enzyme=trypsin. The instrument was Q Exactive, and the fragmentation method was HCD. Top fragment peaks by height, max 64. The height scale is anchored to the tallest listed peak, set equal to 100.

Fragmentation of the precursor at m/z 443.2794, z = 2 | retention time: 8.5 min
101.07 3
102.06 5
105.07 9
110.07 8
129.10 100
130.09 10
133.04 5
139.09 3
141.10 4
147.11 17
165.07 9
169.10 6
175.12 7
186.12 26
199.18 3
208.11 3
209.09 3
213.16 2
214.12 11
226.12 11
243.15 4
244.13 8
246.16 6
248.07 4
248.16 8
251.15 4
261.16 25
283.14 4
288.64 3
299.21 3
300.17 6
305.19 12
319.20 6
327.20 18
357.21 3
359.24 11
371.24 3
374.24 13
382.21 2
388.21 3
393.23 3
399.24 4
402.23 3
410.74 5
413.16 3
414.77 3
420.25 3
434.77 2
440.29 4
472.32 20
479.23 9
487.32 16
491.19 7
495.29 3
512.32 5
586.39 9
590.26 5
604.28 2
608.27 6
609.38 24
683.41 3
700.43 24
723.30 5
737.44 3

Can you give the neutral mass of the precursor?
A neutral mass of 884.544 Da follows from (m/z − 1.00728) × 2.

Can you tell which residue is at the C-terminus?
The residue is lysine (K).

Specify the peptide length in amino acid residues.
Peptide length = 8 residues.

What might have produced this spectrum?
GKNVLINK
Reliability: 0.99

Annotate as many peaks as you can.
y_1-H2O = 129.10 | y_1-NH3 = 130.09 | y_1 = 147.11 | b_2-NH3 = 169.10 | b_2 = 186.12 | y_2-H2O = 243.15 | y_2-NH3 = 244.13 | y_2 = 261.16 | b_3-NH3 = 283.14 | b_3 = 300.17 | internal NVL = 327.20 | y_3-NH3 = 357.21 | a_4 = 371.24 | y_3 = 374.24 | b_4-NH3 = 382.21 | b_4 = 399.24 | y_7++ = 414.77 | precursor-NH3++ = 434.77 | internal NVLI = 440.29 | y_4 = 487.32 | b_5-NH3 = 495.29 | b_5 = 512.32 | y_5 = 586.39 | y_6-NH3 = 683.41 | y_6 = 700.43
Likely interfering peptide: M[Oxidation]QHLIAR [z=2] - y_1 = 175.12 | y_2 = 246.16 | y_3 = 359.24 | b_3 = 413.16 | y_4 = 472.32 | y_5 = 609.38 | y_6 = 737.44